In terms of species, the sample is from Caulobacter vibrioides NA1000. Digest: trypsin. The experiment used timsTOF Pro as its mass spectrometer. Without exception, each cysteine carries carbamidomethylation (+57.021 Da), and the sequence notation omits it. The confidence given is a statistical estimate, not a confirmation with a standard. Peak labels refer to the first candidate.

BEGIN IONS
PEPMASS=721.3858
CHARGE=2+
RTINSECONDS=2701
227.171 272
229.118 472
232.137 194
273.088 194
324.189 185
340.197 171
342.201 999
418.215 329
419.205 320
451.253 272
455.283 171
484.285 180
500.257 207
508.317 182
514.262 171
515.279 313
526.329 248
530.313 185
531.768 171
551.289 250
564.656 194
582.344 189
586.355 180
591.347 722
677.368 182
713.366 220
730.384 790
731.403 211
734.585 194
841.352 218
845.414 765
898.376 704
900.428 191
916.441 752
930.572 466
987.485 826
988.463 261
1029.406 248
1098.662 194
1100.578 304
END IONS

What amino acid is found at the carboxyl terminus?
Arginine (R).

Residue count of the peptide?
Peptide length = 14 residues.

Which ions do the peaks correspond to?
  229.118 b_2+
  232.137 y_2+
  324.189 b_3-H2O+
  342.201 b_3+
  455.283 b_4+
  508.317 b_5-H2O+
  526.329 b_5+
  713.366 y_7-NH3+
  730.384 y_7+
  845.414 y_8+
  916.441 y_9+
  987.485 y_10+
  1100.578 y_11+

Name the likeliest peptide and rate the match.
DLLLAADQLAADGR (0.99)

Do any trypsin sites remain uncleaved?
No.

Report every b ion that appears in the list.
b2, b3, b4 and b5.